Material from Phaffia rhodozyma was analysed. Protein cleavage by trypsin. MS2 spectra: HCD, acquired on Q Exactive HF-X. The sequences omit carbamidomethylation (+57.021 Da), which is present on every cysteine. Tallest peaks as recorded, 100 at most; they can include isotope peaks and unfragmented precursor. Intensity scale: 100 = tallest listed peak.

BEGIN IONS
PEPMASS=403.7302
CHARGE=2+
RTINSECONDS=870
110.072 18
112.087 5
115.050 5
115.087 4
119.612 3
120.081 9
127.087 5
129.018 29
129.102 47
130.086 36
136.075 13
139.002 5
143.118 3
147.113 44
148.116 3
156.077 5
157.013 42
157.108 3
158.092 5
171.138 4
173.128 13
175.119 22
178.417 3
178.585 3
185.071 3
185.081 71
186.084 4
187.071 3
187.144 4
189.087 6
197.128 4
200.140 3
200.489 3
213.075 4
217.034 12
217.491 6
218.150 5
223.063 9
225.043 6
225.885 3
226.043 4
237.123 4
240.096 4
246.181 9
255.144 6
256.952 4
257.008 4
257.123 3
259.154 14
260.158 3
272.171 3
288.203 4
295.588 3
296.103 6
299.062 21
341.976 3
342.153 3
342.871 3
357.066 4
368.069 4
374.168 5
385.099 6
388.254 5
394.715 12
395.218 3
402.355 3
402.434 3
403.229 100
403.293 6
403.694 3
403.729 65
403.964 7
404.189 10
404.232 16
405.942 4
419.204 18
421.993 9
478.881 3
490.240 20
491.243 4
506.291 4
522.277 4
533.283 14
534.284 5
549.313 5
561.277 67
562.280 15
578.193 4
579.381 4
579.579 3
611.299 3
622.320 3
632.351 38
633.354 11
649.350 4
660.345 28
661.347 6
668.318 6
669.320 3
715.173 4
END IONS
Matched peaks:
- 147.113: y(1) +K
- 246.181: y(2) +V
- 388.254: y(4) +AA
- 419.204: b(3) +RFD
- 490.240: b(4) +A
- 561.277: b(5) +A
- 660.345: b(6) +V
- 129.102: y(1)-18
- 130.086: y(1)-17
- 533.283: a(5)
- 632.351: a(6)
- 403.729: precursor(2+)
- 112.087: Imm-R-17
- 120.081: Imm-F
- 148.116: y(1) isotope
- 404.232: precursor(2+) isotope
- 491.243: b(4) isotope
- 534.284: a(5) isotope
- 562.280: b(5) isotope
- 633.354: a(6) isotope
- 661.347: b(6) isotope
Putative peptide: RFDAAVK
Estimated probability: 90%
Modified residues: none
Chemical formula: C36H59N11O10
Theoretical neutral mass: 805.4446 Da
Precursor error: +1.5 ppm
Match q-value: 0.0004
Order not fixed by the main ion series: R1-D3